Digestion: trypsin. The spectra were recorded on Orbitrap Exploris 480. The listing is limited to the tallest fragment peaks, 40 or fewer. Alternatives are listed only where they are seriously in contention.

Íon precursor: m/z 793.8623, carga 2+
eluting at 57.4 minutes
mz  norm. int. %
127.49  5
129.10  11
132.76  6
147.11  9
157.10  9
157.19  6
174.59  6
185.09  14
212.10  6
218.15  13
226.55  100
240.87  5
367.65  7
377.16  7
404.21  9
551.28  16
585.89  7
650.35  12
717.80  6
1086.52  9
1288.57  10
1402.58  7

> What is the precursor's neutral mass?
1585.710 Da = 2 × (m/z − 1.00728).

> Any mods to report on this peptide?
Yes, as follows: carbamidomethylation on C6.

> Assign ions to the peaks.
147.11 (y(1) +K); 218.15 (y(2) +A); 404.21 (y(4) +GE); 551.28 (y(5) +F); 650.35 (y(6) +V); 1086.52 (y(9) +C(+57.02)YI); 1288.57 (y(11) +SD); 185.09 (b(2) +SP); 129.10 (y(1)-H2O); 157.10 (a(2))

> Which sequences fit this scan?
- SPNSDC(+57.02)YIVFGEAK	0.99

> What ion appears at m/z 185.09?
The identity of the m/z 185.09 peak is b(2): the first 2 residues (SP), charge 1+.